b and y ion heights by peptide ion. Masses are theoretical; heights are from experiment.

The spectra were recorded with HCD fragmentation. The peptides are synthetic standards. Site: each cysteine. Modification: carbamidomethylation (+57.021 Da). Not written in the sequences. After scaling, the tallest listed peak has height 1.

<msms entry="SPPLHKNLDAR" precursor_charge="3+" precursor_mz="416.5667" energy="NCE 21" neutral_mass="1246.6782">
<x>185.092 246.156 358.706 361.183 427.236 474.267 483.778 501.772 532.304 580.830 588.310 716.405</x>
<rel>0.13 0.11 0.02 0.02 0.06 0.01 0.03 0.04 1.00 0.04 0.03 0.02</rel>
<ion>"b2" "y2" "y6(2+)" "y3" "y7(2+)" "y4" "y8(2+)" "b9(2+)" "y9(2+)" "y10(2+)" "y5" "y6"</ion>
</msms>

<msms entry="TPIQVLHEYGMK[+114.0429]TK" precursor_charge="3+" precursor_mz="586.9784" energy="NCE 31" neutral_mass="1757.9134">
<x>147.113 199.108 248.160 312.192 395.235 440.250 459.756 490.298 539.319 554.266 610.808 621.339 652.403 660.342 678.360 724.372 780.914 829.440 970.466 1107.525 1220.609 1319.678</x>
<rel>0.15 0.27 0.12 0.05 0.22 0.05 0.19 0.12 0.06 0.31 0.15 0.10 0.11 0.26 0.35 0.70 1.00 0.34 0.26 0.18 0.07 0.05</rel>
<ion>"y1" "b2" "y2" "b3" "b7(2+)" "b4" "b8(2+)" "y3" "b5" "y8(2+)" "y9(2+)" "y4" "b6" "y10(2+)" "y5" "y11(2+)" "y12(2+)" "y13(2+)" "y7" "y8" "y9" "y10"</ion>
</msms>

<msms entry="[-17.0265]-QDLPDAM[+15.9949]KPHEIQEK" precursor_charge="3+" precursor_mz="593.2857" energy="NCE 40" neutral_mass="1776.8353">
<x>147.113 227.066 259.153 276.155 340.150 392.203 404.214 440.730 504.777 517.298 566.758 578.295 613.814 646.341 671.327 719.853 783.400 880.452 1008.547 1155.583 1226.620</x>
<rel>0.36 0.12 0.02 0.19 0.03 0.09 0.19 0.19 0.14 0.31 0.03 0.07 0.14 0.25 0.23 0.08 0.22 1.00 0.11 0.02 0.01</rel>
<ion>"y1" "b2" "y4(2+)" "y2" "b3" "y6(2+)" "y3" "y7(2+)" "y8(2+)" "y4" "b10(2+)" "y9(2+)" "y10(2+)" "y5" "y11(2+)" "y12(2+)" "y6" "y7" "y8" "y9" "y10"</ion>
</msms>

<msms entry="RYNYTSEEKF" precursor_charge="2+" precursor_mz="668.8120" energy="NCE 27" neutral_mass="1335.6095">
<x>166.086 294.181 423.224 434.215 552.266 586.273 597.278 639.298 698.326 740.346 785.358 914.400 1043.443 1171.538</x>
<rel>0.06 0.30 0.12 0.03 0.02 0.06 0.07 0.04 0.17 0.02 0.15 0.56 1.00 0.06</rel>
<ion>"y1" "y2" "y3" "b3" "y4" "b9(2+)" "b4" "y5" "b5" "y6" "b6" "b7" "b8" "b9"</ion>
</msms>

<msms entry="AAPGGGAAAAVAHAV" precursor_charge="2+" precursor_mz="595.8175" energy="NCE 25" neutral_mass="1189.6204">
<x>411.199 482.236 524.780 560.299 567.325 638.362 709.399 951.501</x>
<rel>0.01 0.01 1.00 0.02 0.01 0.01 0.01 0.01</rel>
<ion>"b6" "b7" "y13(2+)" "y14(2+)" "y6" "y7" "y8" "y12"</ion>
</msms>

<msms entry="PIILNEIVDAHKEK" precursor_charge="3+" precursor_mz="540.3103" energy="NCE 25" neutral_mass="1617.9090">
<x>147.113 211.144 271.158 276.155 306.677 324.228 364.190 404.250 413.725 437.312 470.267 534.788 541.309 591.809 612.346 648.351 672.388 680.398 704.893 727.373 736.909 761.435 793.482 826.442 939.526 1007.577</x>
<rel>0.02 0.23 0.01 0.02 0.06 0.07 0.01 0.01 0.07 0.02 0.06 0.02 0.10 0.10 0.04 0.26 0.01 0.17 1.00 0.13 0.02 0.21 0.06 0.21 0.02 0.02</rel>
<ion>"y1" "b2" "y4(2+)" "y2" "y5(2+)" "b3" "y6(2+)" "y3" "y7(2+)" "b4" "y8(2+)" "y9(2+)" "y4" "y10(2+)" "y5" "y11(2+)" "b12(2+)" "b6" "y12(2+)" "y6" "b13(2+)" "y13(2+)" "b7" "y7" "y8" "b9"</ion>
</msms>

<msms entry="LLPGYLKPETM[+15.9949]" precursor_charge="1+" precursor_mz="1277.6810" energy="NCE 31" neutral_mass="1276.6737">
<x>227.175 267.101 381.250 493.196 544.313 621.291 657.397 734.375 882.545 1011.587 1051.513 1112.635</x>
<rel>0.11 0.19 0.08 1.00 1.00 0.70 0.69 0.13 0.09 0.13 0.99 0.07</rel>
<ion>"b2" "y2" "b4" "y4" "b5" "y5" "b6" "y6" "b8" "b9" "y9" "b10"</ion>
</msms>

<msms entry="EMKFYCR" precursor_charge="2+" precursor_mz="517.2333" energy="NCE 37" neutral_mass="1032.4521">
<x>175.119 335.150 387.192 498.213 536.254 645.281 773.376 904.417</x>
<rel>0.19 0.13 0.08 0.50 0.02 1.00 0.35 0.02</rel>
<ion>"y1" "y2" "y5(2+)" "y3" "b4" "y4" "y5" "y6"</ion>
</msms>

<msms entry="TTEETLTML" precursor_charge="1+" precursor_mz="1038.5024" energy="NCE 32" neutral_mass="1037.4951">
<x>203.103 263.142 332.145 364.190 461.188 562.235 675.320 776.367</x>
<rel>0.40 0.36 0.57 0.20 1.00 0.82 0.33 0.37</rel>
<ion>"b2" "y2" "b3" "y3" "b4" "b5" "b6" "b7"</ion>
</msms>

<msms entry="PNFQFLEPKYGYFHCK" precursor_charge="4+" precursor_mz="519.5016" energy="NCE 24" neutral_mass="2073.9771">
<x>147.113 212.103 222.605 296.139 307.143 359.171 400.527 444.202 481.236 487.230 487.713 530.259 551.761 572.945 590.288 591.271 600.287 621.968 634.298 659.982 661.332 664.808 721.350 742.864 747.382 794.884 858.914 876.425 974.419</x>
<rel>0.02 0.18 0.02 0.04 0.07 0.07 0.40 0.16 0.02 0.24 0.02 0.07 0.04 0.02 0.02 0.11 1.00 0.18 0.42 0.09 0.07 0.22 0.22 0.04 0.13 0.24 0.09 0.09 0.07</rel>
<ion>"y1" "b2" "y3(2+)" "y4(2+)" "y2" "b3" "y9(3+)" "y3" "y11(3+)" "b4" "y7(2+)" "y12(3+)" "y8(2+)" "y13(3+)" "b14(3+)" "y4" "y9(2+)" "y14(3+)" "b5" "y15(3+)" "b11(2+)" "y10(2+)" "y11(2+)" "b12(2+)" "b6" "y12(2+)" "y13(2+)" "b7" "y7"</ion>
</msms>

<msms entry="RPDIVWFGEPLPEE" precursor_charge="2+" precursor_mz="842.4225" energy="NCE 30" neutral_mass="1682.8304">
<x>148.060 254.161 277.103 369.188 374.156 482.272 486.259 487.240 550.780 581.341 584.293 599.306 767.420 914.488 971.510 1100.552 1197.605 1310.689</x>
<rel>0.02 0.03 0.05 0.05 1.00 0.02 0.01 0.02 0.02 0.06 0.09 0.03 0.06 0.07 0.04 0.29 0.02 0.46</rel>
<ion>"y1" "b2" "y2" "b3" "y3" "b4" "b8(2+)" "y4" "b9(2+)" "b5" "y5" "b10(2+)" "b6" "b7" "b8" "b9" "b10" "b11"</ion>
</msms>